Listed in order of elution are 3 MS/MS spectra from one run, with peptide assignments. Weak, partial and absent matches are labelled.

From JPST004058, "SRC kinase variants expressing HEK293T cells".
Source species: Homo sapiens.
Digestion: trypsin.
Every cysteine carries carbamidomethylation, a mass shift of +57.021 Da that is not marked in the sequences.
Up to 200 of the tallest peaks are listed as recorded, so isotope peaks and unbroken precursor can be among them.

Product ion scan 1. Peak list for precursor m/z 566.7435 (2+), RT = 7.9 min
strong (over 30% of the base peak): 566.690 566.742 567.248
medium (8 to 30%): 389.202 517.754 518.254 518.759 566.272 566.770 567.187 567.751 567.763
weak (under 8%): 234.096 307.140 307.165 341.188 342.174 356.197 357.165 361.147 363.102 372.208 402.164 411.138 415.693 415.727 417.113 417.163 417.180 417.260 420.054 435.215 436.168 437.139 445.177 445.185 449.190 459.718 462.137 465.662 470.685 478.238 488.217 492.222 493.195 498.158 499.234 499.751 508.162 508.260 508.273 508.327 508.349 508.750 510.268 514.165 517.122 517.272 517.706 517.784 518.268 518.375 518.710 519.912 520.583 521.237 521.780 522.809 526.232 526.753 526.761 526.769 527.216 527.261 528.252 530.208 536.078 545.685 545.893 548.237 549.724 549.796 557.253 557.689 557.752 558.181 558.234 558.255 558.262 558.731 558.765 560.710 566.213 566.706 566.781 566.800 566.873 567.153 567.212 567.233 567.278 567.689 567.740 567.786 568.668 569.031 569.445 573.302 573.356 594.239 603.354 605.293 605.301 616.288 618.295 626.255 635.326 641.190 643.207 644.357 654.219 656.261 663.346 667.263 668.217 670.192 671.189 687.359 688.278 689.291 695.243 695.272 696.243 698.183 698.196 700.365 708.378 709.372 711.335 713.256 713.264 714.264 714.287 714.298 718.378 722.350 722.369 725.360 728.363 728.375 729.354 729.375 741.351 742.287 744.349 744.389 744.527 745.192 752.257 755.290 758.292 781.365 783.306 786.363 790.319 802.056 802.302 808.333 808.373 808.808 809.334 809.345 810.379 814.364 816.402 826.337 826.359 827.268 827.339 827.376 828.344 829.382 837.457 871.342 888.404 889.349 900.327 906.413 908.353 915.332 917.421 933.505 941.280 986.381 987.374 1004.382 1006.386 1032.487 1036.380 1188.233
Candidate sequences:
  SRS[+79.9663]SQSICK 70%
  S[+79.9663]RSSQSICK 25%
  SRSS[+79.9663]QSICK 5%
Same sequence; the site is what is uncertain.
Protein: Potassium voltage-gated channel subfamily KQT member 5 (KCNQ5, Q9NR82)
Explained peaks, taking the likeliest candidate: 307.140 is y2, 411.138 is b3, 436.168 is y7-H2O²⁺, 445.177 is y7²⁺, 517.754 is parent-H3PO4²⁺, 518.254 is parent-H3PO4²⁺ iso1, 528.252 is b5-H3PO4, 558.234 is parent-NH3²⁺, 558.731 is parent-NH3²⁺ iso1, 566.742 is parent²⁺, 618.295 is y5-NH3, 635.326 is y5, 695.243 is b6-H2O, 696.243 is b6-NH3, 713.264 is b6, 714.264 is b6 iso1, 722.350 is y6, 728.363 is b7-H3PO4, 808.333 is b7-H2O, 809.334 is b7-H2O iso1, 826.337 is b7, 827.339 is b7 iso1, 871.342 is y7-H2O, 888.404 is b8-H3PO4, 889.349 is y7, 986.381 is b8

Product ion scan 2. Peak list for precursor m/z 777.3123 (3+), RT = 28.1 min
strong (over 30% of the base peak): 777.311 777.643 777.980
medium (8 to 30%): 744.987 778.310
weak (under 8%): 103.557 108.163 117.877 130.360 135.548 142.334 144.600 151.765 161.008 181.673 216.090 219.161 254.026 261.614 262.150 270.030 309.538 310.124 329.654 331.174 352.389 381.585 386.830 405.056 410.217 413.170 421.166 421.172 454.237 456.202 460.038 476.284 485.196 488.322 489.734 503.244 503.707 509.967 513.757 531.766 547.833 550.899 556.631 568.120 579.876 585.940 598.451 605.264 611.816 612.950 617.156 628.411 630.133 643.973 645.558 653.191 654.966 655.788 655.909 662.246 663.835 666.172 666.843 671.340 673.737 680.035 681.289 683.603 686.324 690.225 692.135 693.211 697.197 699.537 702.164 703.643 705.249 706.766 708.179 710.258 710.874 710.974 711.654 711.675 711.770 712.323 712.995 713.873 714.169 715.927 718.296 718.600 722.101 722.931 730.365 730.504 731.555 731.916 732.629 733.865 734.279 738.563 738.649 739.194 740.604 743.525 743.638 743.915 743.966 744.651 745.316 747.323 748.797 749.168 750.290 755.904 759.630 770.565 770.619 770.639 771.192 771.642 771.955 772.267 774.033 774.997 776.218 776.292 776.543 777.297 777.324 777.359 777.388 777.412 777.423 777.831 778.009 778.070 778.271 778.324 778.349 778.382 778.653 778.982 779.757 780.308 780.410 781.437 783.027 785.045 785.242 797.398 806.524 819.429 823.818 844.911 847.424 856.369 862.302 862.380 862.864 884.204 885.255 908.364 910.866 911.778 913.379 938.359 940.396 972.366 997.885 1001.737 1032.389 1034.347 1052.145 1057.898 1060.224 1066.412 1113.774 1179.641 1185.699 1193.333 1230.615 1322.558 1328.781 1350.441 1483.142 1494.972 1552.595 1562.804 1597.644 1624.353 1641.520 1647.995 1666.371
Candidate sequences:
  TPEQYYQTFS[+79.9663]PSSSHS[+79.9663]PAR 20%
  TPEQYY[+79.9663]QTFSPSSSHS[+79.9663]PAR 15%
  TPEQY[+79.9663]YQTFSPSSSHS[+79.9663]PAR 15%
  TPEQYYQTFS[+79.9663]PSSS[+79.9663]HSPAR 5%
Same sequence; the site is what is uncertain.
Explained peaks, taking the likeliest candidate: 456.202 is b4, 744.651 is parent-H3PO4³⁺, 771.642 is parent-NH3³⁺, 777.311 is parent³⁺, 908.364 is y8, 910.866 is b15²⁺, 1057.898 is y17-NH3²⁺, 1066.412 is y17²⁺, 1322.558 is y12-H3PO4

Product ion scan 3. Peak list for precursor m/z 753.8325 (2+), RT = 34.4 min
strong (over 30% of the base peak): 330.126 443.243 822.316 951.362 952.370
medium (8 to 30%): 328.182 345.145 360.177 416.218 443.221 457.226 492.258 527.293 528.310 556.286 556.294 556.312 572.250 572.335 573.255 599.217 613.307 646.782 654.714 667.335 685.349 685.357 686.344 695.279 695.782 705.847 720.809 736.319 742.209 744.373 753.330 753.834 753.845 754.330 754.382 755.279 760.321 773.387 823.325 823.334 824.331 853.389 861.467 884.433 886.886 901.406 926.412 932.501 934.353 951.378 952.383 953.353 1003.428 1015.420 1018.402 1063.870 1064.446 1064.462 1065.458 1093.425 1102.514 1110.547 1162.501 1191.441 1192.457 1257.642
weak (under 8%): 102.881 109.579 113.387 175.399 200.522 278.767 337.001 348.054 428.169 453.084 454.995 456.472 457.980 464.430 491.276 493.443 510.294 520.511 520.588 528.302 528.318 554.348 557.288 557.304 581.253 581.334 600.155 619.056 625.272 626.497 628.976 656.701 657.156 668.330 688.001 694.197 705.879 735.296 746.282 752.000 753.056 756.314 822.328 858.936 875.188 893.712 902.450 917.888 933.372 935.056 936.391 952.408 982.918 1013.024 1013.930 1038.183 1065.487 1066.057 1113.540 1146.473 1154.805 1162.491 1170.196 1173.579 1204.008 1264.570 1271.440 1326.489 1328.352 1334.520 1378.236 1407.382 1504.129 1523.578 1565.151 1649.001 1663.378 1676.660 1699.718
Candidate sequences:
  VDDLLESY[+79.9663]M[+15.9949]GIR 98%
Mods: phosphorylation on Y8 and oxidation on M9
Share of listed intensity explained: 29%
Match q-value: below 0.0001
Explained peaks: 330.126 is b3, 443.221 is b4, 457.226 is internal DDLL, 492.258 is y4, 528.302 is a5, 556.294 is b5, 646.782 is y10²⁺, 667.335 is b6-H2O, 685.349 is b6, 695.279 is y11-H2O²⁺, 695.782 is y11-NH3²⁺, 735.296 is y5, 753.834 is parent²⁺, 754.330 is parent²⁺ iso1, 822.316 is y6, 823.325 is y6 iso1, 934.353 is y7-NH3, 951.362 is y7, 952.370 is y7 iso1, 1015.420 is b8, 1064.446 is y8, 1065.458 is y8 iso1